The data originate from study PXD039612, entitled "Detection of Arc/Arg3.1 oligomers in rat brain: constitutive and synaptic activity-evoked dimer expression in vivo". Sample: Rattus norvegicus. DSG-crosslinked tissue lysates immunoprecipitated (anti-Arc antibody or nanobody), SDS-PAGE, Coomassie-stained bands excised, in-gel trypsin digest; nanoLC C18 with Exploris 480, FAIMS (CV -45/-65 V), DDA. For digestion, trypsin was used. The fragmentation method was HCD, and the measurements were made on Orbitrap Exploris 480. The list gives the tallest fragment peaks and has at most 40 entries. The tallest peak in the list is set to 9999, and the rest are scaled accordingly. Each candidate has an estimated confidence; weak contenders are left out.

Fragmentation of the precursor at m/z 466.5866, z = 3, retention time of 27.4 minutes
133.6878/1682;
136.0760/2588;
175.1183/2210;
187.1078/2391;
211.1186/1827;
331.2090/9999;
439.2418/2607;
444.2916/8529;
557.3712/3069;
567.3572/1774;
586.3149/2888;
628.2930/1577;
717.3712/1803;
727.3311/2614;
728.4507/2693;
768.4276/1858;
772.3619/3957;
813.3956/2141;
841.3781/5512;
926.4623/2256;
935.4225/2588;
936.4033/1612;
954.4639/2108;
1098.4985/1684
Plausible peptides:
1. ARPNC[+71.0371]GGNLLGVR (confidence 0.70)
Annotation: 175.1183 is y1+, 211.1186 is b2-NH3+, 331.2090 is y3+, 439.2418 is b4+, 444.2916 is y4+, 557.3712 is y5+, 727.3311 is b7+, 728.4507 is y7+, 768.4276 is y8-NH3+, 841.3781 is b8+, 926.4623 is a9+, 954.4639 is b9+